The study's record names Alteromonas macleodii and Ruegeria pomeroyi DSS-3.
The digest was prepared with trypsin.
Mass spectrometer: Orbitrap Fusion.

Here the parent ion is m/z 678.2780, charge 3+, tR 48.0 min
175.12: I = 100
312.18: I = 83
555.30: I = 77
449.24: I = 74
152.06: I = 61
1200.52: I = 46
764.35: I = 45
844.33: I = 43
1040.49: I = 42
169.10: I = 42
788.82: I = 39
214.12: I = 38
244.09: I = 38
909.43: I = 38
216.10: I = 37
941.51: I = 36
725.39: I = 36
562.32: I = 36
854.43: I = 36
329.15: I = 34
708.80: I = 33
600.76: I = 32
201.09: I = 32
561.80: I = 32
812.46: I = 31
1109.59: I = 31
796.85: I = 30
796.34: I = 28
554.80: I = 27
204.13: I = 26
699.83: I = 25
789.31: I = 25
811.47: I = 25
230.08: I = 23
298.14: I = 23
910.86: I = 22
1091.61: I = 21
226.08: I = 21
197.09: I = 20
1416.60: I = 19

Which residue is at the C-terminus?
Residue: arginine (R).

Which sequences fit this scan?
VNDQC[+57.0215]SEC[+57.0215]GEEYLHHR (confidence 99%)

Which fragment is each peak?
175.12 y1, 312.18 y2, 449.24 y3, 1200.52 y9, 844.33 y13-17^2+, 1040.49 y8, 788.82 y12^2+, 214.12 b2, 244.09 internal DQ, 216.10 internal DQ-28, 725.39 y5, 562.32 y4, 854.43 y6, 329.15 b3, 708.80 y11^2+, 600.76 y9^2+, 230.08 internal ND, 197.09 b2-17, 1416.60 y11

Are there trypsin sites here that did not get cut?
No missed sites.

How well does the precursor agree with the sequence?
With a calculated m/z of 678.2794, the error comes to -2.0 ppm.